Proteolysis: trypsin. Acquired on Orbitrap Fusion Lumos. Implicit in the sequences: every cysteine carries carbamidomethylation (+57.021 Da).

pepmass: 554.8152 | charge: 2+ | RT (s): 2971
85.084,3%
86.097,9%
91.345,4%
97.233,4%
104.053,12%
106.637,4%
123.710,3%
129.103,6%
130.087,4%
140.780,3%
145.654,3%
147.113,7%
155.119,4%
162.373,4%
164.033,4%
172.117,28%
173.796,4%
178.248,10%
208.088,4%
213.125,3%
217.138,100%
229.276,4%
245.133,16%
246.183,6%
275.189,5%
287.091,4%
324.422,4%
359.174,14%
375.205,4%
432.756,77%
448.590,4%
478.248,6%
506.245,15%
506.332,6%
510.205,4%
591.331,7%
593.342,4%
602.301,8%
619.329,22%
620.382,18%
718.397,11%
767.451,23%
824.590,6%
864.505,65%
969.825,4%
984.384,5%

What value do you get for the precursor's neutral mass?
(m/z − 1.00728) × 2 = 1107.616 Da.

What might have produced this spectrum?
MIPFNFLVK
Estimated confidence: firm

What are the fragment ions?
86.097,immonium L/I
104.053,immonium M
129.103,y1-18
130.087,y1-17
147.113,y1
217.138,a2
245.133,b2
246.183,y2
359.174,internal PFN
375.205,internal NFL
432.756,y7(2+)
506.245,internal PFNF
506.332,y4
619.329,internal PFNFL
620.382,y5
718.397,internal PFNFLV
767.451,y6
864.505,y7

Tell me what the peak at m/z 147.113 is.
The identity of the m/z 147.113 peak is y1: the last residue (K), charge 1+.

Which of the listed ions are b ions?
b2.